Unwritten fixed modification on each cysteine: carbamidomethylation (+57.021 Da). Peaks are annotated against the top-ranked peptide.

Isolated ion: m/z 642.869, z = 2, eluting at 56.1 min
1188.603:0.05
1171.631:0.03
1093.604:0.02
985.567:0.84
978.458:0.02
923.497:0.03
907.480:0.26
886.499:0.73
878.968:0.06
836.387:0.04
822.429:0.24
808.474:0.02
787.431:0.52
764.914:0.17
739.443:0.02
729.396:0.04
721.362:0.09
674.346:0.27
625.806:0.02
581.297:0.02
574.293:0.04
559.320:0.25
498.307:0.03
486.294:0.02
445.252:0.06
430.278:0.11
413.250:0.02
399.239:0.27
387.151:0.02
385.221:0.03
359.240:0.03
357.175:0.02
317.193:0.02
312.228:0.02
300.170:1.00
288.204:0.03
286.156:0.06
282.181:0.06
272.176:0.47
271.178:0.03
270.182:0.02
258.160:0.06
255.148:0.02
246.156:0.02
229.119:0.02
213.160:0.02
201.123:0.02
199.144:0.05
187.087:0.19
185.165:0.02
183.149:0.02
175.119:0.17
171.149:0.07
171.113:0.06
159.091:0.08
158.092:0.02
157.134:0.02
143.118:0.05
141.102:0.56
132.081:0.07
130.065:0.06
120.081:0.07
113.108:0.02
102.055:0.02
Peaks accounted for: {"175.12": "y1", "288.20": "y2", "359.24": "y3", "430.28": "y4", "559.32": "y5", "674.35": "y6", "787.43": "y7", "886.50": "y8", "985.57": "y9", "300.17": "b2", "399.24": "b3", "498.31": "b4", "158.09": "y1-NH3", "271.18": "y2-NH3", "413.25": "y4-NH3", "272.18": "a2", "171.15": "int. VV-CO", "185.17": "int. VI-CO", "199.14": "int. VV", "201.12": "int. ID-CO", "213.16": "int. VI", "229.12": "int. ID", "258.16": "int. WV-CO", "286.16": "int. WV", "312.23": "int. VVI", "385.22": "int. WVV", "387.15": "int. DEAA", "102.06": "imm(E)", "159.09": "imm(W)"}
Peptide: LWVVIDEAALR, probability 99%
Modifications: none
Chemical formula: C60H97N15O16
Bond coverage: 9 of 10
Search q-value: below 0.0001
Source protein: HTH cro/C1-type domain-containing protein (FRAAL5620, Q0RE59)
Taxon: Frankia alni
Neutral mass: 1283.723 Da
Probable co-eluting peptide: LGIDALRPIAADFEQAAR [z=3] - b2 171.11, y2 246.16, y3 317.19, y4 445.25, y5 574.29, y6 721.36, b7 739.44, y7 836.39, y9 978.46, y11 1188.60

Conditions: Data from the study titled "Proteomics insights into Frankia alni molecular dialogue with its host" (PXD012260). Taxon: Frankia alni ACN14a. Sample conditions: strain: ACN14a. Cleavage enzyme: trypsin. Run on Q Exactive.